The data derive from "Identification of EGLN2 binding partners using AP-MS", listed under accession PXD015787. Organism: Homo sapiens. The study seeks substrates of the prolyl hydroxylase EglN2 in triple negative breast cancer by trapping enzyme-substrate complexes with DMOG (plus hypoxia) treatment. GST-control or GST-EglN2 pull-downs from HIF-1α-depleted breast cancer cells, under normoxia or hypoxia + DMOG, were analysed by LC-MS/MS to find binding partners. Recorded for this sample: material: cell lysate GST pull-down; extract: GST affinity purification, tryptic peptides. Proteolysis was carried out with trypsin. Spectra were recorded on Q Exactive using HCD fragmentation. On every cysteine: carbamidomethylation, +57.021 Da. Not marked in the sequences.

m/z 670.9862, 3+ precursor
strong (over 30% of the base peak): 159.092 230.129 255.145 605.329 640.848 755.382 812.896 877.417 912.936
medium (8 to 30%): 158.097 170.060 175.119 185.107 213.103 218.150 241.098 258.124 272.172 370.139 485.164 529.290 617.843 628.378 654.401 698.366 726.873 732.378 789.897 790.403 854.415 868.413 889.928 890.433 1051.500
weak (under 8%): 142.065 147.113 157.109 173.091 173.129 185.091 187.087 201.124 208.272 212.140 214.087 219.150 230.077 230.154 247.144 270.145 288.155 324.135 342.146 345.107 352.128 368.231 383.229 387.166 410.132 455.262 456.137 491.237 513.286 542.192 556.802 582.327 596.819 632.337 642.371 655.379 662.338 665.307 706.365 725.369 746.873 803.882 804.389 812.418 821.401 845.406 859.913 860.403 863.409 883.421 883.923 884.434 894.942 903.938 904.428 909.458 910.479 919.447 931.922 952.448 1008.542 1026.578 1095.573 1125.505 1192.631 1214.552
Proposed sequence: WAEDGGDAPSPS(+27.99)KRPWAR (0.55) / WAEDGGDAPSPSK(+27.99)RPWAR (0.30)
These differ only in where the modification sits.
Ion assignments (first sequence):
157.109 → y1-H2O
159.092 → imm(W)
175.119 → y1
185.091 → int(PS)
230.077 → int(DGG)
230.129 → a2
258.124 → b2
345.107 → int(DGGD)
387.166 → b3
513.286 → y8^2
529.290 → y4
556.802 → y9^2
596.819 → y10-NH3^2
605.329 → y10^2
632.337 → y11-NH3^2
640.848 → y11^2
665.307 → prec-NH3^3
698.366 → y12^2
726.873 → y13^2
746.873 → y14-NH3^2
755.382 → y14^2
804.389 → y15-NH3^2
812.896 → y15^2
868.413 → y16-H2O^2
877.417 → y16^2
903.938 → y17-H2O^2
904.428 → y17-NH3^2
912.936 → y17^2
1008.542 → y8-NH3
1095.573 → y9-NH3
1192.631 → y10-NH3